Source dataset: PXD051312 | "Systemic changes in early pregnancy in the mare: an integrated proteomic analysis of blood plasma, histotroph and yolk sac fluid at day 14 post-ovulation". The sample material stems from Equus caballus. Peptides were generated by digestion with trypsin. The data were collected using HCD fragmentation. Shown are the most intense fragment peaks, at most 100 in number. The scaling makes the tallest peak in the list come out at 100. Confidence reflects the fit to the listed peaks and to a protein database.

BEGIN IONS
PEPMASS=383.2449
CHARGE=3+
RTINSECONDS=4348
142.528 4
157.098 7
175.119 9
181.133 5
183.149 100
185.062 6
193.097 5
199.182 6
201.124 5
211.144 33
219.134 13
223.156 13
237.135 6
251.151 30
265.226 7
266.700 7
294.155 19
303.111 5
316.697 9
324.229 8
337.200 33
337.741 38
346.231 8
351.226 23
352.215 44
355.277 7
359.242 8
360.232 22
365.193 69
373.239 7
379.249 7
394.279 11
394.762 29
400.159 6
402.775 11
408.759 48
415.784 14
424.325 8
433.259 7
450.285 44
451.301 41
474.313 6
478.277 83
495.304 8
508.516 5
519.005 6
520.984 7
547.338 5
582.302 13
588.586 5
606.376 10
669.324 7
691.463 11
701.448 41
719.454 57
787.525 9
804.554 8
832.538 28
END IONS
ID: AGVHIKLPLLS (99%)
Elemental formula: C54H94N14O13 | Mass error: +0.3 ppm | Share of listed intensity explained: 45% | Backbone bonds with an ion: 6 of 10 | Protein match: Creatine kinase U-type, mitochondrial (CKMT1B, A0A9L0RPV2) | Residues: 350-360 | Cleavage: one end was not made by the enzyme
Peak assignments:
mz,ion
219.134,y2 +LS
365.193,b4
478.277,b5 +I
606.376,b6 +K
719.454,b7 +L
360.232,b7^2
408.759,b8^2 +P
201.124,y2-H2O
701.448,b7-H2O
351.226,b7-H2O^2
337.200,a4
450.285,a5
691.463,a7
294.155,int(GVH)
324.229,int(LPL)